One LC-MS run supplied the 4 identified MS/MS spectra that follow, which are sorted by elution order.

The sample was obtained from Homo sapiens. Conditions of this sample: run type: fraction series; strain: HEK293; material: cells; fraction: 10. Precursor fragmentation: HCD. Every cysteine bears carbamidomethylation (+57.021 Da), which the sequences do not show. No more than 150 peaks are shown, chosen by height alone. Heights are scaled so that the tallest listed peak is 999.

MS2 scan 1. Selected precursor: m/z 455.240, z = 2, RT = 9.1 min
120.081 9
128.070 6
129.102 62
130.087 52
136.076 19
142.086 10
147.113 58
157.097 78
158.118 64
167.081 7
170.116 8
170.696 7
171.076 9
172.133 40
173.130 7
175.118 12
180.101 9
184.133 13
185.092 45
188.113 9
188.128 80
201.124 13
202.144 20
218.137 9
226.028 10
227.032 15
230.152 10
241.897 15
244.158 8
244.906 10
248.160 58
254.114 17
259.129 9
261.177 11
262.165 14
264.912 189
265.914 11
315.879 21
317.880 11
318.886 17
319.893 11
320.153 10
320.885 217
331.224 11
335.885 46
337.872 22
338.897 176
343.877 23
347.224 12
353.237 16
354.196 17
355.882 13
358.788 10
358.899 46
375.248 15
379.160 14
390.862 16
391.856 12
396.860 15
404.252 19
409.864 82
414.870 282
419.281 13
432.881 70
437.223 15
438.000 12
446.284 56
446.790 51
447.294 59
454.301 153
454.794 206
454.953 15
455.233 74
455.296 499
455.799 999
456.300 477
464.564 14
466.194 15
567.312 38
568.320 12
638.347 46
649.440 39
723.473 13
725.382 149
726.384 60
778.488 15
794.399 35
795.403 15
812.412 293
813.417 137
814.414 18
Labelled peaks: 147.113 = y1; 248.160 = y2; 347.224 = y3; 404.252 = y4; 567.312 = y5; 638.347 = y6; 725.382 = y7; 812.412 = y8; 185.092 = b2; 129.102 = y1-H2O; 130.087 = y1-NH3; 230.152 = y2-H2O; 794.399 = y8-H2O; 167.081 = b2-H2O; 254.114 = b3-H2O; 157.097 = a2; 455.233 = p++; 379.160 = int. SAYG; 136.076 = imm. Y; 568.320 = y5 13C; 726.384 = y7 13C; 795.403 = y8-H2O 13C; 813.417 = y8 13C; 814.414 = y8 13C2
What it could be:
* PSSAYGVTK (very likely)
Theoretical neutral mass: 908.4603 Da; Share of listed intensity explained: 23%

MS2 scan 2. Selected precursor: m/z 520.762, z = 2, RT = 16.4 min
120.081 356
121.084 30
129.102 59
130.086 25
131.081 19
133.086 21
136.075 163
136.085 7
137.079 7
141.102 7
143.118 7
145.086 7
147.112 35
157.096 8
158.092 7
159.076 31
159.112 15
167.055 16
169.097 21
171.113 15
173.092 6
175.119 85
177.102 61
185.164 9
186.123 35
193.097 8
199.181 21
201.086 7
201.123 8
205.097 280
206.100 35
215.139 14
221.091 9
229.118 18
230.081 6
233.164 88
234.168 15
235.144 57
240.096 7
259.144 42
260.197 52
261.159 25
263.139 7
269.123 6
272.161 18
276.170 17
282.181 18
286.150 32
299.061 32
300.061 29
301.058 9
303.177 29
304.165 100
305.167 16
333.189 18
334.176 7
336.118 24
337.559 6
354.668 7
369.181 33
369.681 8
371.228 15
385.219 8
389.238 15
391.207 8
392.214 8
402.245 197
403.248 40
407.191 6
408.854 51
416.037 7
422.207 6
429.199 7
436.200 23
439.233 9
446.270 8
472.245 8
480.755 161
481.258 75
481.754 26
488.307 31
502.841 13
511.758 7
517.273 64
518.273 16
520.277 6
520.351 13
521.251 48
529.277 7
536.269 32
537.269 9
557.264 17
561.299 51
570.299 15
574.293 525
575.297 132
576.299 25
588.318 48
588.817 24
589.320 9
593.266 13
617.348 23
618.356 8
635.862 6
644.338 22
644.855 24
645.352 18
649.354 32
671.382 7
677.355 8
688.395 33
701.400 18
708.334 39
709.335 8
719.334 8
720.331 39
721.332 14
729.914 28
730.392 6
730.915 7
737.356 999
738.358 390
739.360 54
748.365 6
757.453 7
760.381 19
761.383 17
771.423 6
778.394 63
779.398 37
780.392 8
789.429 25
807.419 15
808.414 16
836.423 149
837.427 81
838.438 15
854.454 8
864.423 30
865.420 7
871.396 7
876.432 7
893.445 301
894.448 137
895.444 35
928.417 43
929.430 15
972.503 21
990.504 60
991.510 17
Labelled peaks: 175.119 = y1; 303.177 = y2; 402.245 = y3; 517.273 = y4; 574.293 = y5; 737.356 = y6; 369.181 = y6++; 836.423 = y7; 893.445 = y8; 205.097 = b2; 304.165 = b3; 158.092 = y1-NH3; 385.219 = y3-NH3; 557.264 = y5-NH3; 720.331 = b7-H2O; 177.102 = a2; 276.170 = a3; 511.758 = p-H2O++; 129.102 = int. GV-CO; 157.096 = int. GV; 193.097 = int. YG-CO; 221.091 = int. YG; 235.144 = int. VY-CO; 263.139 = int. VY; 336.118 = int. YGD; 120.081 = imm. F; 136.075 = imm. Y; 121.084 = imm. F 13C; 137.079 = imm. Y 13C; 206.100 = b2 13C; 305.167 = b3 13C; 369.681 = y6++ 13C; 403.248 = y3 13C; 518.273 = y4 13C; 575.297 = y5 13C; 576.299 = y5 13C2; 721.332 = b7-H2O 13C; 738.358 = y6 13C; 739.360 = y6 13C2; 837.427 = y7 13C; 838.438 = y7 13C2; 894.448 = y8 13C; 895.444 = y8 13C2
What it could be:
* FGVYGDVQR (near certain)
Theoretical neutral mass: 1039.5087 Da; Share of listed intensity explained: 67%

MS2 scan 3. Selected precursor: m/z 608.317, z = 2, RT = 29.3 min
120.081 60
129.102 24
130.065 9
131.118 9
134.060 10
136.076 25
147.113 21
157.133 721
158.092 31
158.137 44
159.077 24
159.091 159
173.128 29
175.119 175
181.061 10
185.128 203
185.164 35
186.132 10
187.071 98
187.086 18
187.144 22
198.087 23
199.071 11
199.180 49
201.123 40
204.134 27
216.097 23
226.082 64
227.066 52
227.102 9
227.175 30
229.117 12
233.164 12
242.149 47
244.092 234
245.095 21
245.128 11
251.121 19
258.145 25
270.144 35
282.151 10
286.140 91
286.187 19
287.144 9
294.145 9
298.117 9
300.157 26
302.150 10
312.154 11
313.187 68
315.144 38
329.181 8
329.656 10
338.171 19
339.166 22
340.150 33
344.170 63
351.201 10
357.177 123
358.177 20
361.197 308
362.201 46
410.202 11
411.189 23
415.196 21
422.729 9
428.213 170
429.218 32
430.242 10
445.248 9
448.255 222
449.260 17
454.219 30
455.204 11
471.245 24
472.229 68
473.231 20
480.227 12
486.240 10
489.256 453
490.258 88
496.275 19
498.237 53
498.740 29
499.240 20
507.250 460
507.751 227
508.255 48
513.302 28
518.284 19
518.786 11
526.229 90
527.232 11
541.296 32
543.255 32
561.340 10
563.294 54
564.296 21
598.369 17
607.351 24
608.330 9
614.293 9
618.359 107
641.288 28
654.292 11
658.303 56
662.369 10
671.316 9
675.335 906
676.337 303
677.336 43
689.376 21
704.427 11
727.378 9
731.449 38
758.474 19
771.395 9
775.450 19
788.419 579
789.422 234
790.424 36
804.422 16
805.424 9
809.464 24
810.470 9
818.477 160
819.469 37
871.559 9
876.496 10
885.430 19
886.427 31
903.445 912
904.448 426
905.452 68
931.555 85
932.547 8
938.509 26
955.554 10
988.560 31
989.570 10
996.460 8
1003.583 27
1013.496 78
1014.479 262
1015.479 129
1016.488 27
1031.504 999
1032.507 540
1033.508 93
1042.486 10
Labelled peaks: 175.119 = y1; 361.197 = y2; 489.256 = y3; 675.335 = y4; 338.171 = y4++; 788.419 = y5; 903.445 = y6; 1031.504 = y7; 185.128 = b2; 313.187 = b3; 428.213 = b4; 541.296 = b5; 727.378 = b6; 158.092 = y1-NH3; 344.170 = y2-NH3; 471.245 = y3-H2O; 472.229 = y3-NH3; 658.303 = y4-NH3; 329.656 = y4-NH3++; 771.395 = y5-NH3; 885.430 = y6-H2O; 886.427 = y6-NH3; 1013.496 = y7-H2O; 1014.479 = y7-NH3; 507.250 = y7-H2O++; 410.202 = b4-H2O; 411.189 = b4-NH3; 157.133 = a2; 513.302 = a5; 201.123 = int. DL-CO; 216.097 = int. QD-CO; 229.117 = int. DL; 242.149 = int. IQ; 244.092 = int. QD; 315.144 = int. WQ; 357.177 = int. IQD; 415.196 = int. DLW; 543.255 = int. QDLW; 159.091 = imm. W; 158.137 = a2 13C; 186.132 = b2 13C; 245.095 = int. QD 13C; 358.177 = int. IQD 13C; 362.201 = y2 13C; 429.218 = b4 13C; 473.231 = y3-NH3 13C; 490.258 = y3 13C; 507.751 = y7-H2O++ 13C; 508.255 = y7-H2O++ 13C2; 676.337 = y4 13C; 677.336 = y4 13C2; 789.422 = y5 13C; 790.424 = y5 13C2; 904.448 = y6 13C; 905.452 = y6 13C2; 1015.479 = y7-NH3 13C; 1016.488 = y7-NH3 13C2; 1032.507 = y7 13C; 1033.508 = y7 13C2
What it could be:
* AIQDLWQWR (near certain)
Theoretical neutral mass: 1214.6196 Da; Share of listed intensity explained: 80%

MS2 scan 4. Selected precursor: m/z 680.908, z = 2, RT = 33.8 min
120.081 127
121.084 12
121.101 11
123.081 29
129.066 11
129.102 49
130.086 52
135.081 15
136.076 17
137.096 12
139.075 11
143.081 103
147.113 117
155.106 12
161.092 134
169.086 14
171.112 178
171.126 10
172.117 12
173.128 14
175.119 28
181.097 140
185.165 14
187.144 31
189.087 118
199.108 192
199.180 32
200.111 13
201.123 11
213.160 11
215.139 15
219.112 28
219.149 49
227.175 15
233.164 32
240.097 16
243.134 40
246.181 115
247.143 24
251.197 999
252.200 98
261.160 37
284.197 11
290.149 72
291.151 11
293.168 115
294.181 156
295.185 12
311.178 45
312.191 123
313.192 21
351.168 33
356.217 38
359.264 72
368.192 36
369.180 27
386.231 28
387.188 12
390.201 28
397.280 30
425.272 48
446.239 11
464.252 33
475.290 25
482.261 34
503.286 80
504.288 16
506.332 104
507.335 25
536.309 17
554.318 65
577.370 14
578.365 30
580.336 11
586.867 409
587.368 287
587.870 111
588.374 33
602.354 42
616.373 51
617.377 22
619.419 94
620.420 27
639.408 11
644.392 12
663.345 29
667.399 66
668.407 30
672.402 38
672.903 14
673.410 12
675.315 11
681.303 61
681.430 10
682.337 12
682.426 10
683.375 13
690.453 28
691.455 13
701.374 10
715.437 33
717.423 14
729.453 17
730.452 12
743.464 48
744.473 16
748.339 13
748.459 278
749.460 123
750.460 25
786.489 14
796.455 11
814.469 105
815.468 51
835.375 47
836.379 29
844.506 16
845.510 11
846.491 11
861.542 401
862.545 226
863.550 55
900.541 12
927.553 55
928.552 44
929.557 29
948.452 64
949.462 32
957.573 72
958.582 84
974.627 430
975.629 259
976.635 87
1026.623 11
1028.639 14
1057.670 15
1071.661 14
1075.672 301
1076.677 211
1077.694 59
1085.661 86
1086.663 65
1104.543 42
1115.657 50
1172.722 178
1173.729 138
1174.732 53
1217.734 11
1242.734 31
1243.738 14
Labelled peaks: 147.113 = y1; 246.181 = y2; 359.264 = y3; 506.332 = y4; 619.419 = y5; 748.459 = y6; 861.542 = y7; 974.627 = y8; 1075.672 = y9; 1172.722 = y10; 586.867 = y10++; 189.087 = b2; 387.188 = b4; 129.102 = y1-H2O; 130.086 = y1-NH3; 1057.670 = y9-H2O; 369.180 = b4-H2O; 482.261 = b5-H2O; 161.092 = a2; 171.112 = int. TP-CO; 181.097 = int. TP-H2O; 185.165 = int. LV-CO; 187.144 = int. TL-CO; 199.108 = int. TP; 199.180 = int. LI-CO; 213.160 = int. LV; 215.139 = int. TL; 227.175 = int. LI; 233.164 = int. LF-CO; 243.134 = int. IE; 261.160 = int. LF; 294.181 = int. PTL-H2O; 312.191 = int. PTL; 356.217 = int. LIE; 390.201 = int. ELF; 425.272 = int. PTLI; 503.286 = int. IELF; 554.318 = int. PTLIE; 667.399 = int. PTLIEL; 120.081 = imm. F; 121.084 = imm. F 13C; 172.117 = int. TP-CO 13C; 200.111 = int. TP 13C; 295.185 = int. PTL-H2O 13C; 313.192 = int. PTL 13C; 504.288 = int. IELF 13C; 507.335 = y4 13C; 587.368 = y10++ 13C; 587.870 = y10++ 13C2; 588.374 = y10++ 13C3; 620.420 = y5 13C; 668.407 = int. PTLIEL 13C; 749.460 = y6 13C; 750.460 = y6 13C2; 862.545 = y7 13C; 863.550 = y7 13C2; 975.629 = y8 13C; 976.635 = y8 13C2; 1076.677 = y9 13C; 1173.729 = y10 13C; 1174.732 = y10 13C2
What it could be:
* STPTLIELFLVK (near certain)
Theoretical neutral mass: 1359.8014 Da; Share of listed intensity explained: 63%